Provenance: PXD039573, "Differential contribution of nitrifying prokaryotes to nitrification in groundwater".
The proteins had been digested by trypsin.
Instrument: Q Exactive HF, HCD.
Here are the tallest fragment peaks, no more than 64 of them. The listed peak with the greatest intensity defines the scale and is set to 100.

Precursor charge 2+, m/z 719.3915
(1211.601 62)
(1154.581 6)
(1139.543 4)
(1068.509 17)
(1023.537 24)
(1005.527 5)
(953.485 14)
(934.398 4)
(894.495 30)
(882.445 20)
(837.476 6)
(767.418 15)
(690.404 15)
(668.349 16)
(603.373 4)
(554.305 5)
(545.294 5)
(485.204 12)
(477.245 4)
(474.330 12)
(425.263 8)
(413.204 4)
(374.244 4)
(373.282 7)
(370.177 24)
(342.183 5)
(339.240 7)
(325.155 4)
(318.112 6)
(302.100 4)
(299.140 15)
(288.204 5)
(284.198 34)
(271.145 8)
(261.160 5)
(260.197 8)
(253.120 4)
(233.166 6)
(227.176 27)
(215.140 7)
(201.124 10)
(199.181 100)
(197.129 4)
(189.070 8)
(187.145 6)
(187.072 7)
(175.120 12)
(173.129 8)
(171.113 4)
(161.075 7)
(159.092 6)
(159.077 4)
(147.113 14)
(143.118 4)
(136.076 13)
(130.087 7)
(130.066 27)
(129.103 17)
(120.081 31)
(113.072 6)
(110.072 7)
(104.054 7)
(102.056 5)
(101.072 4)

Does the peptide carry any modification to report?
None.

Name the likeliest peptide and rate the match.
LIGMEGFSETILK, almost certain, 99%

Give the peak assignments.
ion	m/z
immonium E	102.056
immonium M	104.054
immonium F	120.081
y1-H2O	129.103
y1-NH3	130.087
internal IG-CO	143.118
y1	147.113
internal EG-CO	159.077
internal GM-CO	161.075
internal IG	171.113
internal EG	187.072
internal TI-CO	187.145
internal GM	189.070
internal TI-H2O	197.129
a2	199.181
internal TI	215.140
b2	227.176
y2	260.197
b3	284.198
internal GME	318.112
y3	373.282
y4	474.330
y5	603.373
y6	690.404
y7	837.476
y8	894.495
y9-H2O	1005.527
y9	1023.537
y10	1154.581
y11	1211.601

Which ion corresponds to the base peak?
Peak at m/z 199.181, assigned a2: the first 2 residues (LI), charge 1+, minus CO.